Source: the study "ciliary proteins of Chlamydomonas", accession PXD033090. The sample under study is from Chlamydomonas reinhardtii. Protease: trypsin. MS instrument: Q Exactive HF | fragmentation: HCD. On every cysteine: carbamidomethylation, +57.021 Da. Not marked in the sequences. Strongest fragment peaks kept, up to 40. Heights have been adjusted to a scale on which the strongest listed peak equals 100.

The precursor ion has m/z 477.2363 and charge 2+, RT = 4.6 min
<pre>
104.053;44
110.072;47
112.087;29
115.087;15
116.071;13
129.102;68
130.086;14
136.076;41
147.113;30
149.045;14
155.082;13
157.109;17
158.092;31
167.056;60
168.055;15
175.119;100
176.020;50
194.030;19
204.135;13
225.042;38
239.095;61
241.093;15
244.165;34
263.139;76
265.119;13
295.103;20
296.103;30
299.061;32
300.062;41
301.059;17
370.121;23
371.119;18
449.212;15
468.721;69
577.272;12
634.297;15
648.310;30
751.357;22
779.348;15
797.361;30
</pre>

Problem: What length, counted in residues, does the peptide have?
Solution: Length: 7 residues.

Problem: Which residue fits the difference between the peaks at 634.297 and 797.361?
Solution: A gap of 163.064 fits tyrosine (Y), residue mass 163.063.

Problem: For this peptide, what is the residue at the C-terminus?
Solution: That is arginine (R).

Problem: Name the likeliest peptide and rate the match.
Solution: RYEQAMR
How sure: near certain

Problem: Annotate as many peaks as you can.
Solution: 104.053 is imm M, 112.087 is imm R-NH3, 136.076 is imm Y, 157.109 is y(1)-H2O, 158.092 is y(1)-NH3, 175.119 is y(1), 449.212 is b(3), 468.721 is precursor-NH3(2+), 577.272 is b(4), 634.297 is y(5), 648.310 is b(5), 751.357 is a(6), 779.348 is b(6), 797.361 is y(6)

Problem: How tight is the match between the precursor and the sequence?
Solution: Calc. m/z 477.2347, error +3.3 ppm.

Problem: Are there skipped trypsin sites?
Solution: 1: after R1.